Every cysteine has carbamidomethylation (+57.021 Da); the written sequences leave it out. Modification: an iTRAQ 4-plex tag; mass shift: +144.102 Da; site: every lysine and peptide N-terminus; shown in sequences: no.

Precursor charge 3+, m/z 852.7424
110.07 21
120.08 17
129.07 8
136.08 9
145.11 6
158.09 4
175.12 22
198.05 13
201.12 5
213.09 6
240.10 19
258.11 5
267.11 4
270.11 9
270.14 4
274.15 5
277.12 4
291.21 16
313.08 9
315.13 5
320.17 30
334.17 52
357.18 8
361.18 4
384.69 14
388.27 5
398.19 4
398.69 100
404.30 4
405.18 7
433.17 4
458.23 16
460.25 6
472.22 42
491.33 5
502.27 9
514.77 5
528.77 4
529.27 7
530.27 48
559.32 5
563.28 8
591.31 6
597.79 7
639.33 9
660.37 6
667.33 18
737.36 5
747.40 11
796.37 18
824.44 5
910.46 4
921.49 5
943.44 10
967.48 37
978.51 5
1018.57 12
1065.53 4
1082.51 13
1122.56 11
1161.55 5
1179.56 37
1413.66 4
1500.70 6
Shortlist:
1. EANAHEFISSFPDGYSTVVGER [99%]
Chemical formula: C110[13C]3H166N29[15N]O38; Monoisotopic mass: 2555.2050 Da; Backbone bonds with an ion: 17 of 21; Protein match: Mitochondrial potassium channel ATP-binding subunit (Abcb8, Q9CXJ4); Protein's organism: Mus musculus; Neutral mass: 2555.205 Da; Order not shown by the fragments: A2-A4, S10-F11, G20-E21
Ions assigned:
| m/z | ion |
|---|---|
| 110.07 | imm. H |
| 120.08 | imm. F |
| 136.08 | imm. Y |
| 145.11 | cleaved tag |
| 158.09 | y1-NH3+ |
| 175.12 | y1+ |
| 201.12 | int. IS |
| 213.09 | int. PD |
| 267.11 | int. HE |
| 270.11 | int. PDG |
| 274.15 | b1+ |
| 277.12 | int. EF |
| 334.17 | b5++ |
| 361.18 | y3+ |
| 398.69 | b6++ |
| 433.17 | int. PDGY |
| 460.25 | y4+ |
| 472.22 | b7++ |
| 502.27 | a4+ |
| 528.77 | b8++ |
| 530.27 | b4+ |
| 559.32 | y5+ |
| 563.28 | b9-H2O++ |
| 639.33 | a5+ |
| 660.37 | y6+ |
| 667.33 | b5+ |
| 747.40 | y7+ |
| 796.37 | b6+ |
| 910.46 | y8+ |
| 943.44 | b7+ |
| 967.48 | y9+ |
| 1082.51 | y10+ |
| 1161.55 | y11-H2O+ |
| 1179.56 | y11+ |
| 1413.66 | y13+ |
| 1500.70 | y14+ |

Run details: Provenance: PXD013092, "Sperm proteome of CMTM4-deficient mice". Source organism: Mus musculus. Recorded for this sample: material: sperm; itraq mix: Cmtm4 knockout and wild type. Digestion was done with trypsin. MS/MS acquired on Q Exactive.